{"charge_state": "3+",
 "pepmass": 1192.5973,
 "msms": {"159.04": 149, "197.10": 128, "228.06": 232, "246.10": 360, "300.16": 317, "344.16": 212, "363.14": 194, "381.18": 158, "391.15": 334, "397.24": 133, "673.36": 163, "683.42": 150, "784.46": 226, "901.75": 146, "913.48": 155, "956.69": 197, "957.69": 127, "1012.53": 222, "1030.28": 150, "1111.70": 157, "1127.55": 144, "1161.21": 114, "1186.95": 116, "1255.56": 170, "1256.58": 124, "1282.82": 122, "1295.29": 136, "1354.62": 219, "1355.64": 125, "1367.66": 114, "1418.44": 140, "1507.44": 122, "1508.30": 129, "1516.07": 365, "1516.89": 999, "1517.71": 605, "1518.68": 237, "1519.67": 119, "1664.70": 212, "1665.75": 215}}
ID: SASYK[Label:13C(6)15N(2)]PVFVTEITDDLHFYVQDVETGTQLEK[Label:13C(6)15N(2)], probability 99%
PTMs: a heavy SILAC label on K5 and a heavy SILAC label on K31; Monoisotopic mass: 3574.7690 Da; Share of listed intensity explained: 68%; Protein match: Staphylococcal nuclease domain-containing protein 1 (SND1, Q7KZF4); Position in protein: 679-709
Labelled peaks: 159.04 (b2) | 228.06 (b3-H2O) | 246.10 (b3) | 381.18 (a4) | 391.15 (b4-H2O) | 397.24 (y3) | 683.42 (y6) | 784.46 (y7) | 901.75 (y15++) | 913.48 (y8) | 956.69 (b17++) | 1012.53 (y9) | 1030.28 (b18++) | 1111.70 (b19++) | 1127.55 (y10) | 1161.21 (b20++) | 1186.95 (prec-H2O+++) | 1255.56 (y11) | 1256.58 (y11 13C) | 1282.82 (b22++) | 1295.29 (y22++) | 1354.62 (y12) | 1355.64 (y12 13C) | 1418.44 (y24++) | 1507.44 (y26-H2O++) | 1516.07 (y26++) | 1517.71 (y13) | 1518.68 (y13 13C) | 1664.70 (y14)

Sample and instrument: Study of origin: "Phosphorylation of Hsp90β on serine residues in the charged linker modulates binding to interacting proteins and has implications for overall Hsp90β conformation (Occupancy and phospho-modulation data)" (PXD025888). The sample was sourced from Homo sapiens. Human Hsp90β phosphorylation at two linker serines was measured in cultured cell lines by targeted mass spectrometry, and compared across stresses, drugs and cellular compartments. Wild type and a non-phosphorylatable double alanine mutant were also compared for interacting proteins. The experiment used Orbitrap Fusion as its mass spectrometer. Fragment tolerance: 0.5 m/z.